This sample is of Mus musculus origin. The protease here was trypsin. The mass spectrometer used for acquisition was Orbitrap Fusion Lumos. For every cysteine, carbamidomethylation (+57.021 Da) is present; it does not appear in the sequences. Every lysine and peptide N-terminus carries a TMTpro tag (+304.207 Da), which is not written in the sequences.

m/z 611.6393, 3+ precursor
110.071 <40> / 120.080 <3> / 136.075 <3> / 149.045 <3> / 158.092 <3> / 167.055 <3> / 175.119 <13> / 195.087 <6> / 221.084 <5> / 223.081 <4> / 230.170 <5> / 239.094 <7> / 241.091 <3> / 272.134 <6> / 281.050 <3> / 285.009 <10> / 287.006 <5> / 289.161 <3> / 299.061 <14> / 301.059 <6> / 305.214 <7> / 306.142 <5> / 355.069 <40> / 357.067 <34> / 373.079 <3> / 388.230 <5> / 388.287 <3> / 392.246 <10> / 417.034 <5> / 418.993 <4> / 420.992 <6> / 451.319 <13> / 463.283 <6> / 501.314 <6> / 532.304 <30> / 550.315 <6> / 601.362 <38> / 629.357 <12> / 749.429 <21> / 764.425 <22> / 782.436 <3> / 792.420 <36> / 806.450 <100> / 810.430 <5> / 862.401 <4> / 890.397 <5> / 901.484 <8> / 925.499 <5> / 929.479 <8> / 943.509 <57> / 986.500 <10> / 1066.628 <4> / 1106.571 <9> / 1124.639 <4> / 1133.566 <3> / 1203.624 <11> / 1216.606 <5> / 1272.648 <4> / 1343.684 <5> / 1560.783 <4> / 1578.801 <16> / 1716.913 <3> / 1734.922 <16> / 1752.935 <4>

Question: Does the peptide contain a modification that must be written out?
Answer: Yes; phosphorylation on S3.

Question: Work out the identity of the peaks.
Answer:
110.071  imm. H
120.080  imm. F
136.075  imm. Y
158.092  y1-NH3
175.119  y1
195.087  int HG
272.134  y2-NH3
289.161  y2
305.214  whole tag
306.142  int GFT
388.230  y3
392.246  b1
463.283  b2
501.314  y4
532.304  b3-H3PO4
629.357  b4-H3PO4
749.429  y6
792.420  b5-H3PO4
806.450  y7
862.401  a5
890.397  b5
925.499  y8-H2O
929.479  b6-H3PO4
943.509  y8
986.500  b7-H3PO4
1106.571  y9
1133.566  b8-H3PO4
1203.624  y10
1272.648  y11-H3PO4
1343.684  y12-H3PO4

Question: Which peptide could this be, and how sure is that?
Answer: SAS[Phospho]PYHGFTIVNR
Match confidence: very high, 99%

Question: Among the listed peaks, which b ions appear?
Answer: b1, b2 and b5.

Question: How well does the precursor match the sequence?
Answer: The expected m/z is 611.6387, making the error +1.0 ppm.

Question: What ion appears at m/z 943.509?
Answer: The signal at m/z 943.509 corresponds to y8, namely the last 8 residues (HGFTIVNR), charge 1+.

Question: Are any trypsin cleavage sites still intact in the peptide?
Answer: Count: 0.